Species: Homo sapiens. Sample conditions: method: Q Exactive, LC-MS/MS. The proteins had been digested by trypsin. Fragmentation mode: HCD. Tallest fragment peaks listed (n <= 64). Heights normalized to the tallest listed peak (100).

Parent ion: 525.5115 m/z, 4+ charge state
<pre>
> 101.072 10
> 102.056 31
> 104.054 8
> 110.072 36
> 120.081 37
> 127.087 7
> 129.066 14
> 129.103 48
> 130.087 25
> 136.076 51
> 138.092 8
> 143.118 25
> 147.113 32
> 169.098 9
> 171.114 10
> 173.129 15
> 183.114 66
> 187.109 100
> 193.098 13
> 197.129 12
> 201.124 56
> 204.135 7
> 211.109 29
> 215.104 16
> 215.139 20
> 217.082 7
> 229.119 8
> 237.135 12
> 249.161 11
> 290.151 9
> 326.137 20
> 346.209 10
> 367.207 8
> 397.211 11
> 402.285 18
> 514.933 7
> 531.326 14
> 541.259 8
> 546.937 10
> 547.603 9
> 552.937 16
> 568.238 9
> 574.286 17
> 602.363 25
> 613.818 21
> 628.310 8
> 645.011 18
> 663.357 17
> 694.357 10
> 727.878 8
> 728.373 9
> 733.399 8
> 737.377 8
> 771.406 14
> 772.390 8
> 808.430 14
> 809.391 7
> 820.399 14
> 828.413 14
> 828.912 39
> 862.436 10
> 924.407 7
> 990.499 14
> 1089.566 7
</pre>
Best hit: EVDVN[Deamidated]SEVHVQEMAEVRK
Match confidence: 0.85
Other possibilities: EVDVNSEVHVQEMAEVRK with an M+1 precursor - 0.15
Deamidation and a 13C precursor both add about 1 Da.
Calculated monoisotopic mass: 2098.0001 Da
Taxon: Homo sapiens
Annotated peaks, assuming the first: y1 +K (147.113); y3 +VR (402.285); y4 +E (531.326); y5 +A (602.363); y6 +M (733.399); y6^2 (367.207); y7 +E (862.436); y8 +Q (990.499); y9 +V (1089.566); y10^2 +H (613.818); y11^2 +V (663.357); y12^2 +E (727.878); y13^2 +S (771.406); y14^2 +N[Deamidated] (828.912); y14^3 (552.937); b2 +EV (229.119); y1-H2O (129.103); y1-NH3 (130.087); y14-NH3^2 (820.399); b2-H2O (211.109); b3-H2O (326.137); a1 (102.056); a2 (201.124); int(VD-CO) (187.109); int(VD) (215.104); int(SE) (217.082); int(VH) (237.135); immonium Q (101.072); immonium M (104.054); immonium H (110.072)